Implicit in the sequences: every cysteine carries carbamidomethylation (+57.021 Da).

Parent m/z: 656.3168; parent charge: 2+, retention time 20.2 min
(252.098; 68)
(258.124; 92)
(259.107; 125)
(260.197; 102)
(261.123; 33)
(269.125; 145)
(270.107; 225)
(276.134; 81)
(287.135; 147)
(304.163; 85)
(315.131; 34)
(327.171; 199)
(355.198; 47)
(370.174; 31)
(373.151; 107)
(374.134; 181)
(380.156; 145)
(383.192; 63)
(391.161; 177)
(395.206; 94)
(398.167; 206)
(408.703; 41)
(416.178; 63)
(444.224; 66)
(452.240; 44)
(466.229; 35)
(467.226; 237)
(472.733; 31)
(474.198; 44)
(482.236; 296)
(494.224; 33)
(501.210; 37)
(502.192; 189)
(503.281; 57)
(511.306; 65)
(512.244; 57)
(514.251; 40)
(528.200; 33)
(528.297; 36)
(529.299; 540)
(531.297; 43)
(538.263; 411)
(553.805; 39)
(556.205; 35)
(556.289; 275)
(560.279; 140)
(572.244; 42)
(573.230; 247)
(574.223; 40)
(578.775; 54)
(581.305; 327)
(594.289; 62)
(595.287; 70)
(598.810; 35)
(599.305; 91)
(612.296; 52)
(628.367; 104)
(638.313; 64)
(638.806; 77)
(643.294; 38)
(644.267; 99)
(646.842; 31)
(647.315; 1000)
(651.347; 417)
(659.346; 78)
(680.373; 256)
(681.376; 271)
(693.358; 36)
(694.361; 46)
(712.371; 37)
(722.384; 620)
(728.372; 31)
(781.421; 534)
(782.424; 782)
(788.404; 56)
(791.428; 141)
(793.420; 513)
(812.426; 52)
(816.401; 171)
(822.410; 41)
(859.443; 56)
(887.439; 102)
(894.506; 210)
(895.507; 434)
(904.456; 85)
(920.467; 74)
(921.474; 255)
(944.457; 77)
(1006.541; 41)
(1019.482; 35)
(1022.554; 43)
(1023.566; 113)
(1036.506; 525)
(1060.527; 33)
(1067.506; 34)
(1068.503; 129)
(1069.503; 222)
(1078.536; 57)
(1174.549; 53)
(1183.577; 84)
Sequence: QFDQAALAYER - 0.99
PTMs: none; Chemical formula: C58H86N16O19; Share of listed intensity explained: 41%; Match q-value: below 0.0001; Protein: DEAD/DEAH box helicase (MXAN_4864, Q1D2V0); Residues: 413-423; Organism: Myxococcus xanthus; Precursor neutral mass: 1310.619 Da
What each peak is:
* 258.12 = b2-H2O+
* 259.11 = b2-NH3+
* 276.13 = b2+
* 287.14 = y2-NH3+
* 304.16 = y2+
* 315.13 = internal-DQA
* 373.15 = b3-H2O+
* 374.13 = b3-NH3+
* 391.16 = b3+
* 452.24 = y8-H2O++
* 467.23 = y3+
* 501.21 = b4-H2O+
* 502.19 = b4-NH3+
* 538.26 = y4+
* 572.24 = b5-H2O+
* 573.23 = b5-NH3+
* 644.27 = b6-NH3+
* 647.32 = precursor-H2O++
* 651.35 = y5+
* 722.38 = y6+
* 793.42 = y7+
* 904.46 = y8-NH3+
* 921.47 = y8+
* 1019.48 = y9-NH3+
* 1036.51 = y9+
* 1183.58 = y10+
Probably mixed in: SRPSGAPYAGTEYVPGDLK (3+, m/z 655.67): y2+ 260.20, y5+ 529.30, y6+ 628.37, y7+ 791.43, b8+ 816.40, b9+ 887.44, y8+ 920.47, b10+ 944.46, y10+ 1078.54, b12+ 1174.55

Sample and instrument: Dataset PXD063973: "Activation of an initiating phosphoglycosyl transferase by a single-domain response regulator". Material from Myxococcus xanthus DK 1622 was analysed. Sample details: strain: DK1622 background; material: cells. The protease used was trypsin. The fragmentation method was HCD, and the measurements were made on Orbitrap Exploris 480.